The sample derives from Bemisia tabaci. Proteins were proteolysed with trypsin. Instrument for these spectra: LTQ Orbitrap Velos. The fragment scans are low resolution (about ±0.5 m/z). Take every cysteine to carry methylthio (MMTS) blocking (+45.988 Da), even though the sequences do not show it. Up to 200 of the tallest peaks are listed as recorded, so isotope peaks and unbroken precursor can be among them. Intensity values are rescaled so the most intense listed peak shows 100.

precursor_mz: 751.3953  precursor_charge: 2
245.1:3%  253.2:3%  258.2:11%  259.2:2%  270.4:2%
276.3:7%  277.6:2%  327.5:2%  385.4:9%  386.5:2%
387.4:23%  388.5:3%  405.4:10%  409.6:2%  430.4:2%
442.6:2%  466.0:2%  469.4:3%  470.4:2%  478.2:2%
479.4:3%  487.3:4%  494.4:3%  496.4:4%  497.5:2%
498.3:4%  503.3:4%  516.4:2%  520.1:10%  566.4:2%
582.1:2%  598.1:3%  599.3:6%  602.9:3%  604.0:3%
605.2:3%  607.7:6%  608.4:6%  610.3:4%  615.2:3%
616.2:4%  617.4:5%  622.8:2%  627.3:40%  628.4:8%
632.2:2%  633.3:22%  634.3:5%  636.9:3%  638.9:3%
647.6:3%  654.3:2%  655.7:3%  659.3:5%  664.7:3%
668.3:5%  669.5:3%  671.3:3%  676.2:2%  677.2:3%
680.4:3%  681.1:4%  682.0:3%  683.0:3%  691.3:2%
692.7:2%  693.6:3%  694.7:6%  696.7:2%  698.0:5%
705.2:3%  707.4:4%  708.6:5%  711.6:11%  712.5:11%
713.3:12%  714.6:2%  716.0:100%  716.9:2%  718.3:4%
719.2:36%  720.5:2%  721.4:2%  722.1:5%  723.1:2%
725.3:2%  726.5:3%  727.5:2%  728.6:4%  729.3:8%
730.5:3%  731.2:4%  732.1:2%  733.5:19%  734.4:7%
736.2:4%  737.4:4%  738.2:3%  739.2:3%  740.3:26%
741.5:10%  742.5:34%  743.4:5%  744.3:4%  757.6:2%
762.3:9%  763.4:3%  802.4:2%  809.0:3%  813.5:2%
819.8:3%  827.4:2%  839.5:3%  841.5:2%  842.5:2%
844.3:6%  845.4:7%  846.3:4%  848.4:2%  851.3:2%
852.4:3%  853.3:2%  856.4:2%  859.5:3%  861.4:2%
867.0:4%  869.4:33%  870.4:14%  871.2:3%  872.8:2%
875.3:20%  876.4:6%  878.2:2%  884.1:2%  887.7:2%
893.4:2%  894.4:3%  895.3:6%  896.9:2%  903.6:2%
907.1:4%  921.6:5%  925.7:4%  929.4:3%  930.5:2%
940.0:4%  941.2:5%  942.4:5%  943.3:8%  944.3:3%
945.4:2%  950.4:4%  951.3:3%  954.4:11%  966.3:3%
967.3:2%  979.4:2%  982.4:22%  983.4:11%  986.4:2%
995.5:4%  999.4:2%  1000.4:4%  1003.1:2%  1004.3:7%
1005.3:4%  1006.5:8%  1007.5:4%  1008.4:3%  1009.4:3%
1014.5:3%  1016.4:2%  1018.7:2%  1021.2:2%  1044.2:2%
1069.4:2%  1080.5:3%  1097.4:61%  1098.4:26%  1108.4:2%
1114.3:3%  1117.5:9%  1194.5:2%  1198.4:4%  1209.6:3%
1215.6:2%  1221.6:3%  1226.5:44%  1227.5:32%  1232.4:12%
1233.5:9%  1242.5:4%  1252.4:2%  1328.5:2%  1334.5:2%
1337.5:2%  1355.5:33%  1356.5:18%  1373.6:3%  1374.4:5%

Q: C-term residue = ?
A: That is lysine (K).

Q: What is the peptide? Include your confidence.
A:
1) IRDIEIELDEEK: 0.90

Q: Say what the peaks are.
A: 520.1 -> y(4); 633.3 -> y(5); 762.3 -> y(6); 875.3 -> y(7); 1004.3 -> y(8); 1117.5 -> y(9); 1232.4 -> y(10); 627.3 -> b(5); 740.3 -> b(6); 869.4 -> b(7); 982.4 -> b(8); 1097.4 -> b(9); 1226.5 -> b(10); 1355.5 -> b(11); 615.2 -> y(5)-H2O; 1080.5 -> b(9)-NH3; 742.5 -> prec-H2O(2+); 628.4 -> b(5) M+1; 634.3 -> y(5) M+1; 763.4 -> y(6) M+1; 870.4 -> b(7) M+1; 876.4 -> y(7) M+1; 983.4 -> b(8) M+1; 1005.3 -> y(8) M+1; 1098.4 -> b(9) M+1; 1227.5 -> b(10) M+1; 1233.5 -> y(10) M+1; 1356.5 -> b(11) M+1

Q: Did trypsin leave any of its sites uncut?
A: 1, on the C-terminal side of R2.

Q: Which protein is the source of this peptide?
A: Myosin tail domain-containing protein (BEMITA_LOCUS10627, A0A9P0ADE7), residues 499 to 510.